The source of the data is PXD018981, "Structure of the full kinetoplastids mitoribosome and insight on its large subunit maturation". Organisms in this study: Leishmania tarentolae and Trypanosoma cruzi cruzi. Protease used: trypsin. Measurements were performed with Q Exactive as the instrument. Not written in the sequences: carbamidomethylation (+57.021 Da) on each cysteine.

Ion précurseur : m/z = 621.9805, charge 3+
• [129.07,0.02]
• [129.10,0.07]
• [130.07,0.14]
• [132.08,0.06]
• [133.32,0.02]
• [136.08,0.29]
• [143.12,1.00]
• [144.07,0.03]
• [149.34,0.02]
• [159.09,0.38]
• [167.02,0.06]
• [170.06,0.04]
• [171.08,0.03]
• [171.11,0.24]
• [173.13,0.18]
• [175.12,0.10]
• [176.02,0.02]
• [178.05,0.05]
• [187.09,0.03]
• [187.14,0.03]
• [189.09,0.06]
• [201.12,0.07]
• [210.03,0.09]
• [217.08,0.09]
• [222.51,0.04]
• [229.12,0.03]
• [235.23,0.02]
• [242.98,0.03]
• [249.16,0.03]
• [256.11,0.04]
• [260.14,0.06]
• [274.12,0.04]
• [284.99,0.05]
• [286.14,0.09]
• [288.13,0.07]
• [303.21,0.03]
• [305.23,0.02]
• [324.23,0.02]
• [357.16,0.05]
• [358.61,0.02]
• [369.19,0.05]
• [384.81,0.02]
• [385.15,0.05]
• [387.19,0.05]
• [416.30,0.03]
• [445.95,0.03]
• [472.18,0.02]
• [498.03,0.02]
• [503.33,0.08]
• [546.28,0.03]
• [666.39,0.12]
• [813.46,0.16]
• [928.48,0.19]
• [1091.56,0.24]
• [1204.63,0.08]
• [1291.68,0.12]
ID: GLDTWSLYDFYSLKR
Assignment confidence: firm
Alternatives: none
Modified residues: none
Elemental formula: C88H126N20O25
Theoretical neutral mass: 1862.9203 Da
Error: -0.3 ppm
Intensity explained: 76%
Bonds covered: 13 of 14
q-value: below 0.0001
Organism: Leishmania tarentolae
Order not shown by the fragments: G1-L2
Peak identities:
a2: 143.12
Imm-W: 159.09
Imm-Y: 136.08
b2: 171.11
y8: 1091.56
y7: 928.48
int SL-CO: 173.13
y6: 813.46
y10: 1291.68
y5: 666.39
y1: 175.12
int DT: 217.08
b3: 286.14
y9: 1204.63
y4: 503.33
int SL: 201.12
int TW: 288.13
int DT-CO: 189.09
int TW-CO: 260.14
b4: 387.19
int WS: 274.12
int WS-H2O: 256.11
int LD: 229.12
y8^2: 546.28
y2: 303.21
y3: 416.30